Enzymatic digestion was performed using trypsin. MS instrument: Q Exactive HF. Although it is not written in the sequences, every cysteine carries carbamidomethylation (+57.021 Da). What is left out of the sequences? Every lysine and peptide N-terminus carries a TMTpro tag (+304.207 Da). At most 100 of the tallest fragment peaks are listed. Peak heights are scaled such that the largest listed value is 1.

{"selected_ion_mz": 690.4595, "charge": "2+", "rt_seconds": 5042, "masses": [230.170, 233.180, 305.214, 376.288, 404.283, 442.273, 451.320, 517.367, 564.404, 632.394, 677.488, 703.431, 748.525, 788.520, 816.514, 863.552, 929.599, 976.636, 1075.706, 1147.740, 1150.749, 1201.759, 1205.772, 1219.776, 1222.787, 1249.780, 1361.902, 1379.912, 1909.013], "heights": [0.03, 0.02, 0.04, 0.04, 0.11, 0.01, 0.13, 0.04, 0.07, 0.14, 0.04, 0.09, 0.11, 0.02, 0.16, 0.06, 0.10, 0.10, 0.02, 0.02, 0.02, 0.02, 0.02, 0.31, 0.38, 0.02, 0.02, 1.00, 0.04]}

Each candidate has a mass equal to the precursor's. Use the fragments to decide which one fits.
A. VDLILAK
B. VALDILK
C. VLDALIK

The answer is C, VLDALIK.

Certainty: 85%
Lower-ranked matches: VIDALLK, 10%
Annotated peaks under the best match:
305.21 → tag ion
376.29 → a1
404.28 → b1
451.32 → y1
517.37 → b2
564.40 → y2
632.39 → b3
677.49 → y3
703.43 → b4
748.53 → y4
788.52 → a5
816.51 → b5
863.55 → y5
929.60 → b6
976.64 → y6
1379.91 → precursor